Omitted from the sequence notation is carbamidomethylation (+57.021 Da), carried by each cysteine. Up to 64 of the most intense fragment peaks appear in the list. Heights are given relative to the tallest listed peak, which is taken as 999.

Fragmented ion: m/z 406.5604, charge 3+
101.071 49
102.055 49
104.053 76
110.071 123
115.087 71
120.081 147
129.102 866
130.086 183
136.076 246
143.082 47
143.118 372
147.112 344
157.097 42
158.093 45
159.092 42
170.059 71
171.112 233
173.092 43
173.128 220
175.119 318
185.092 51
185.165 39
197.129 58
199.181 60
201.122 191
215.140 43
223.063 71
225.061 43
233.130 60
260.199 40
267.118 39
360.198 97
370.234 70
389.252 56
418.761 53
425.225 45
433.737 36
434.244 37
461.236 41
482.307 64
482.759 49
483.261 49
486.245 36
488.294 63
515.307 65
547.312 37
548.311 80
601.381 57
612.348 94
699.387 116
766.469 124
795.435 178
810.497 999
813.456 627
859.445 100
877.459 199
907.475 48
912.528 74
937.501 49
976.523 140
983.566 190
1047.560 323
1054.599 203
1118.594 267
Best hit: VAAVEM(+15.99)LKGQR, probability 99%
Formula: C51H92N16O16S | Theoretical neutral mass: 1216.6598 Da | Intensity explained: 39% | Backbone bonds with an ion: 8 of 10 | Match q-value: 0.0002 | Protein: Unconventional myosin-Id (MYO1D, O94832) | Residues: 804-814 | Organism: Homo sapiens | Measured neutral mass: 1216.659 Da | Stretches of unproven order: E5-M6, G9-Q10
Assignments:
101.071 49 imm. Q
102.055 49 imm. E
104.053 76 imm. M
110.071 123 unassigned
115.087 71 unassigned
120.081 147 unassigned
129.102 866 unassigned
130.086 183 unassigned
136.076 246 unassigned
143.082 47 unassigned
143.118 372 a2
147.112 344 unassigned
157.097 42 unassigned
158.093 45 y1-NH3
159.092 42 unassigned
170.059 71 unassigned
171.112 233 b2
173.092 43 unassigned
173.128 220 unassigned
175.119 318 y1
185.092 51 unassigned
185.165 39 unassigned
197.129 58 unassigned
199.181 60 unassigned
201.122 191 unassigned
215.140 43 unassigned
223.063 71 unassigned
225.061 43 unassigned
233.130 60 unassigned
260.199 40 unassigned
267.118 39 unassigned
360.198 97 y3
370.234 70 unassigned
389.252 56 unassigned
418.761 53 unassigned
425.225 45 unassigned
433.737 36 unassigned
434.244 37 unassigned
461.236 41 unassigned
482.307 64 unassigned
482.759 49 unassigned
483.261 49 unassigned
486.245 36 unassigned
488.294 63 y4
515.307 65 unassigned
547.312 37 unassigned
548.311 80 unassigned
601.381 57 y5
612.348 94 unassigned
699.387 116 unassigned
766.469 124 unassigned
795.435 178 unassigned
810.497 999 unassigned
813.456 627 y7-CH4SO
859.445 100 y7-H2O
877.459 199 y7
907.475 48 unassigned
912.528 74 y8-CH4SO
937.501 49 unassigned
976.523 140 y8
983.566 190 y9-CH4SO
1047.560 323 y9
1054.599 203 y10-CH4SO
1118.594 267 y10

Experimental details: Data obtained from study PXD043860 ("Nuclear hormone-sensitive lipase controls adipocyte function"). The analysed material came from Homo sapiens. The proteins were cleaved with trypsin. Measured on Q Exactive. Peaks come from MaxQuant's processed lists, in which most multiply charged fragments are given as 1+.